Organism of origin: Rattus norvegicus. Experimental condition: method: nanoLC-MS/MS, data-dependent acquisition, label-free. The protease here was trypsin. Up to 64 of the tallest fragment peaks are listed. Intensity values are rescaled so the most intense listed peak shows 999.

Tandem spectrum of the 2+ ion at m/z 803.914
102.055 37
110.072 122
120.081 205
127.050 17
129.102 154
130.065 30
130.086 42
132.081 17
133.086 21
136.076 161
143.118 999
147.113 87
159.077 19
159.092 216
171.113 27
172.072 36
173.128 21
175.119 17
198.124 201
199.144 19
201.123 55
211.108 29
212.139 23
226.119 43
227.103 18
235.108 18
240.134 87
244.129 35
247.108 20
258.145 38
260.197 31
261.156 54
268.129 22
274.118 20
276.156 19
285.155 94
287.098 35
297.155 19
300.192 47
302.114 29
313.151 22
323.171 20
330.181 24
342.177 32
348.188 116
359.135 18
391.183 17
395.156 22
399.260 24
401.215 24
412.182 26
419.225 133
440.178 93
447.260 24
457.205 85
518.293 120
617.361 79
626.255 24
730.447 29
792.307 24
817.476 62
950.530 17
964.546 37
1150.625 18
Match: (cam)-LNGDWFSIVVASNK
Confidence in the match: fair, 80%
Also possible: none of these (speculative, 20%)
Measured neutral mass: 1605.813 Da
Explained peaks:
  147.11 y1
  261.16 y2
  348.19 y3
  419.23 y4
  518.29 y5
  617.36 y6
  730.45 y7
  817.48 y8
  964.55 y9
  1150.63 y10
  171.11 b1
  285.16 b2
  342.18 b3
  457.21 b4
  129.10 y1-H2O
  130.09 y1-NH3
  244.13 y2-NH3
  330.18 y3-H2O
  401.22 y4-H2O
  268.13 b2-NH3
  440.18 b4-NH3
  626.26 b5-NH3
  143.12 a1
  159.08 int. AS
  172.07 int. NG
  173.13 int. SI-CO
  199.14 int. VV
  201.12 int. SI
  235.11 int. FS
  240.13 int. VAS-H2O
  258.15 int. VAS
  274.12 int. DW-CO
  287.10 int. NGD
  300.19 int. SIV
  302.11 int. DW
  359.14 int. GDW
  399.26 int. SIVV
  447.26 int. FSIV
  120.08 Imm-F
  159.09 Imm-W